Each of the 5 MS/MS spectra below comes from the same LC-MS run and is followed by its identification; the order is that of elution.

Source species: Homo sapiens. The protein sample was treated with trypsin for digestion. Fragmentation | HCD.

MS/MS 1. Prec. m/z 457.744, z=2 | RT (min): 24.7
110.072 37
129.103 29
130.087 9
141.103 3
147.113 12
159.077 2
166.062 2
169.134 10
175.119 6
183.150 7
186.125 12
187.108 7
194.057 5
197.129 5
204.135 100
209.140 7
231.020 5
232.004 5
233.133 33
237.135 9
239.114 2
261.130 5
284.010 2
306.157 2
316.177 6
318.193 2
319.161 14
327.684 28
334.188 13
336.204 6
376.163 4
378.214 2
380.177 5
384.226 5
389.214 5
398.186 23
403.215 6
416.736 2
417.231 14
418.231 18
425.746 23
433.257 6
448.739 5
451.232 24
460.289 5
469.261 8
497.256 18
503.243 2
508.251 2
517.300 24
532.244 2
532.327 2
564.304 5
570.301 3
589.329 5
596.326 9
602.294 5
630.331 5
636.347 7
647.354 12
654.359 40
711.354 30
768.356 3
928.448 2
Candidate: M[Oxidation]LHVVDGK 99%
Labelled peaks:
110.072 37 imm(H)
129.103 29 y1-H2O
130.087 9 y1-NH3
141.103 3 ?
147.113 12 y1
159.077 2 ?
166.062 2 ?
169.134 10 ?
175.119 6 ?
183.150 7 ?
186.125 12 y2-H2O
187.108 7 y2-NH3
194.057 5 ?
197.129 5 b2-CH4SO
204.135 100 y2
209.140 7 int. HV-CO
231.020 5 ?
232.004 5 ?
233.133 33 a2
237.135 9 int. HV
239.114 2 ?
261.130 5 b2
284.010 2 ?
306.157 2 ?
316.177 6 ?
318.193 2 ?
319.161 14 y3
327.684 28 y6^2+
334.188 13 b3-CH4SO
336.204 6 int. HVV
376.163 4 ?
378.214 2 ?
380.177 5 b3-H2O
384.226 5 y7^2+
389.214 5 ?
398.186 23 b3
403.215 6 ?
416.736 2 ?
417.231 14 ?
418.231 18 y4
425.746 23 p-CH4SO^2+
433.257 6 b4-CH4SO
448.739 5 p-H2O^2+
451.232 24 int. HVVD
460.289 5 ?
469.261 8 a4
497.256 18 b4
503.243 2 ?
508.251 2 ?
517.300 24 y5
532.244 2 ?
532.327 2 b5-CH4SO
564.304 5 ?
570.301 3 ?
589.329 5 ?
596.326 9 b5
602.294 5 ?
630.331 5 ?
636.347 7 y6-H2O
647.354 12 b6-CH4SO
654.359 40 y6
711.354 30 b6
768.356 3 ?
928.448 2 ?

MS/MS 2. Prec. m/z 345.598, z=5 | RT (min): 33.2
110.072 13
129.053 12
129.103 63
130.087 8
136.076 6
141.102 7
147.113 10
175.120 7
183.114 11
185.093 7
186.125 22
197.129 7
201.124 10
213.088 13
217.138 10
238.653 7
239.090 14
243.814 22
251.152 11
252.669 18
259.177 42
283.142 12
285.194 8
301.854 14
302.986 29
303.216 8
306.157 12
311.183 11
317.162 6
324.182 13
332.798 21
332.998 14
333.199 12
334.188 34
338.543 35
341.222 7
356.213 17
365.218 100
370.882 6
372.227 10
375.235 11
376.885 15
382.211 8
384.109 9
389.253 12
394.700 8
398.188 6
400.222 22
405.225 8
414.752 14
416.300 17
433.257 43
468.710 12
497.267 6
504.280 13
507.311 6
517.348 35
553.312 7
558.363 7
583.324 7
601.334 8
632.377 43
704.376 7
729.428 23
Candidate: M[Oxidation]LHVVDGKVPDTLRK 99%
Labelled peaks:
110.072 13 imm(H)
129.053 12 ?
129.103 63 y1-H2O
130.087 8 y1-NH3
136.076 6 ?
141.102 7 ?
147.113 10 y1
175.120 7 ?
183.114 11 ?
185.093 7 ?
186.125 22 ?
197.129 7 b2-CH4SO
201.124 10 ?
213.088 13 ?
217.138 10 ?
238.653 7 ?
239.090 14 ?
243.814 22 y6^3+
251.152 11 ?
252.669 18 ?
259.177 42 y4^2+
283.142 12 ?
285.194 8 int. GKV
301.854 14 ?
302.986 29 ?
303.216 8 y2
306.157 12 ?
311.183 11 ?
317.162 6 ?
324.182 13 ?
332.798 21 p-CH4SO^5+
332.998 14 p-CH4SO^5+ M+1
333.199 12 p-CH4SO^5+ M+2
334.188 34 b3-CH4SO
338.543 35 y9^3+
341.222 7 ?
356.213 17 y6-H2O^2+
365.218 100 y6^2+
370.882 6 ?
372.227 10 ?
375.235 11 ?
376.885 15 y10^3+
382.211 8 ?
384.109 9 ?
389.253 12 ?
394.700 8 ?
398.188 6 b3
400.222 22 int. VDGK
405.225 8 ?
414.752 14 y7^2+
416.300 17 y3
433.257 43 b4-CH4SO
468.710 12 ?
497.267 6 ?
504.280 13 ?
507.311 6 y9^2+
517.348 35 y4
553.312 7 ?
558.363 7 ?
583.324 7 int. PDTLR
601.334 8 ?
632.377 43 y5
704.376 7 b7-CH4SO
729.428 23 y6

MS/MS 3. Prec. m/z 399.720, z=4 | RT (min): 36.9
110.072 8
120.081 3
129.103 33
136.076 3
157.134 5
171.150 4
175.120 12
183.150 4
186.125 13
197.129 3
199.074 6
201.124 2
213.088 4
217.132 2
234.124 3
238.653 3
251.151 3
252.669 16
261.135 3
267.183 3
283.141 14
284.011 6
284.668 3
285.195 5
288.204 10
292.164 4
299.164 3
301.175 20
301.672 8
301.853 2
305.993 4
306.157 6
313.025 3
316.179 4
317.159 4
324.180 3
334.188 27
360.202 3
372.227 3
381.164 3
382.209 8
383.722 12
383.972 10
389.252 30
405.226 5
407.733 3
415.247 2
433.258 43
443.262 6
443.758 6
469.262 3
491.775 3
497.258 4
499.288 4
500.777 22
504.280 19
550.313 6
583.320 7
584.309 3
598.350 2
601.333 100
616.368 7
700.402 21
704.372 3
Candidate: M[Oxidation]LHVVDGKVPDTLR 90%
Labelled peaks:
110.072 8 imm(H)
120.081 3 ?
129.103 33 ?
136.076 3 ?
157.134 5 ?
171.150 4 ?
175.120 12 y1
183.150 4 ?
186.125 13 y3-H2O^2+
197.129 3 b2-CH4SO
199.074 6 ?
201.124 2 ?
213.088 4 int. PD
217.132 2 ?
234.124 3 ?
238.653 3 ?
251.151 3 int. LH
252.669 16 ?
261.135 3 ?
267.183 3 ?
283.141 14 ?
284.011 6 ?
284.668 3 ?
285.195 5 int. GKV
288.204 10 y2
292.164 4 y5-H2O^2+
299.164 3 ?
301.175 20 ?
301.672 8 ?
301.853 2 ?
305.993 4 ?
306.157 6 ?
313.025 3 ?
316.179 4 ?
317.159 4 ?
324.180 3 ?
334.188 27 y9^3+
360.202 3 ?
372.227 3 y3-NH3
381.164 3 ?
382.209 8 ?
383.722 12 p-CH4SO^4+
383.972 10 p-CH4SO^4+ M+1
389.252 30 y3
405.226 5 ?
407.733 3 ?
415.247 2 ?
433.258 43 b4-CH4SO
443.262 6 y8^2+
443.758 6 ?
469.262 3 a4
491.775 3 y9-H2O^2+
497.258 4 b4
499.288 4 ?
500.777 22 y9^2+
504.280 19 y4
550.313 6 y10^2+
583.320 7 y5-H2O
584.309 3 y5-NH3
598.350 2 ?
601.333 100 y5
616.368 7 ?
700.402 21 y6
704.372 3 b7-CH4SO

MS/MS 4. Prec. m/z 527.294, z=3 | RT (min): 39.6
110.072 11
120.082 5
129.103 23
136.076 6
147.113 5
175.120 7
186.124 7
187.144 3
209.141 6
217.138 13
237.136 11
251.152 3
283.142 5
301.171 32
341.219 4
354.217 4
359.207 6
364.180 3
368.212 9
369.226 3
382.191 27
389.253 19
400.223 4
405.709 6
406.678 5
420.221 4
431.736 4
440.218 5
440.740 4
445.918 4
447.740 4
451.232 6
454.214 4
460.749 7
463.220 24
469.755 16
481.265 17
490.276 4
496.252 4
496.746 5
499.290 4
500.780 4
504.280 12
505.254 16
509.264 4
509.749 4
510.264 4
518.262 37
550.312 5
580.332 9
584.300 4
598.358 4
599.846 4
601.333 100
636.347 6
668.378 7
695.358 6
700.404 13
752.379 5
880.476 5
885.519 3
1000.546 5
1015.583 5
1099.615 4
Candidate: MLHVVDGKVPDTLR 99%
Labelled peaks:
110.072 11 imm(H)
120.082 5 ?
129.103 23 ?
136.076 6 ?
147.113 5 ?
175.120 7 y1
186.124 7 y3-H2O^2+
187.144 3 ?
209.141 6 int. HV-CO
217.138 13 a2
237.136 11 int. HV
251.152 3 int. LH
283.142 5 ?
301.171 32 y5^2+
341.219 4 ?
354.217 4 ?
359.207 6 ?
364.180 3 b3-H2O
368.212 9 ?
369.226 3 ?
382.191 27 b3
389.253 19 y3
400.223 4 int. VDGK
405.709 6 ?
406.678 5 ?
420.221 4 ?
431.736 4 b8-H2O^2+
440.218 5 ?
440.740 4 b8^2+
445.918 4 y12^3+
447.740 4 ?
451.232 6 int. HVVD
454.214 4 ?
460.749 7 ?
463.220 24 ?
469.755 16 ?
481.265 17 b4
490.276 4 b9^2+
496.252 4 ?
496.746 5 ?
499.290 4 ?
500.780 4 y9^2+
504.280 12 y4
505.254 16 ?
509.264 4 ?
509.749 4 ?
510.264 4 ?
518.262 37 ?
550.312 5 y10^2+
580.332 9 b5
584.300 4 ?
598.358 4 ?
599.846 4 y11^2+
601.333 100 y5
636.347 6 ?
668.378 7 y12^2+
695.358 6 b6
700.404 13 y6
752.379 5 b7
880.476 5 b8
885.519 3 y8
1000.546 5 y9
1015.583 5 ?
1099.615 4 y10

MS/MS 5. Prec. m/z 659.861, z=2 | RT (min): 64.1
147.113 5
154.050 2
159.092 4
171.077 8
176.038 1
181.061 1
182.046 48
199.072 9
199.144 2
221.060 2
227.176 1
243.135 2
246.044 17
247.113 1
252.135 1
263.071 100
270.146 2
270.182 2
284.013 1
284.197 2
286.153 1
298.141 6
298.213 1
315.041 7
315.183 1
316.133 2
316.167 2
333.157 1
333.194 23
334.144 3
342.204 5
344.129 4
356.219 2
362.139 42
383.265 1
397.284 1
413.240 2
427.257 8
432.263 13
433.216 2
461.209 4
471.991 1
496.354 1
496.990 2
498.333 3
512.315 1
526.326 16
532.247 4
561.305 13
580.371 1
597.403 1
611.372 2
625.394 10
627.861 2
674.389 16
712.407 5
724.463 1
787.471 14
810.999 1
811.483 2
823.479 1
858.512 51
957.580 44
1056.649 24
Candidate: DM[Oxidation]VVALLEVWK 99%
Labelled peaks:
147.113 5 y1
154.050 2 ?
159.092 4 imm(W)
171.077 8 ?
176.038 1 ?
181.061 1 ?
182.046 48 ?
199.072 9 b2-CH4SO
199.144 2 int. VV
221.060 2 ?
227.176 1 int. LL
243.135 2 int. LE
246.044 17 ?
247.113 1 int. M[Oxidation]V
252.135 1 ?
263.071 100 b2
270.146 2 ?
270.182 2 int. VVA
284.013 1 ?
284.197 2 int. VAL
286.153 1 int. VW
298.141 6 b3-CH4SO
298.213 1 int. ALL
315.041 7 ?
315.183 1 y2-H2O
316.133 2 ?
316.167 2 y2-NH3
333.157 1 ?
333.194 23 y2
334.144 3 a3
342.204 5 int. LEV
344.129 4 b3-H2O
356.219 2 int. LLE
362.139 42 b3
383.265 1 int. VVAL
397.284 1 int. VALL
413.240 2 ?
427.257 8 int. ALLE
432.263 13 y3
433.216 2 a4
461.209 4 b4
471.991 1 ?
496.354 1 ?
496.990 2 ?
498.333 3 ?
512.315 1 ?
526.326 16 ?
532.247 4 b5
561.305 13 y4
580.371 1 ?
597.403 1 ?
611.372 2 ?
625.394 10 ?
627.861 2 p-CH4SO^2+
674.389 16 y5
712.407 5 ?
724.463 1 ?
787.471 14 y6
810.999 1 ?
811.483 2 ?
823.479 1 ?
858.512 51 y7
957.580 44 y8
1056.649 24 y9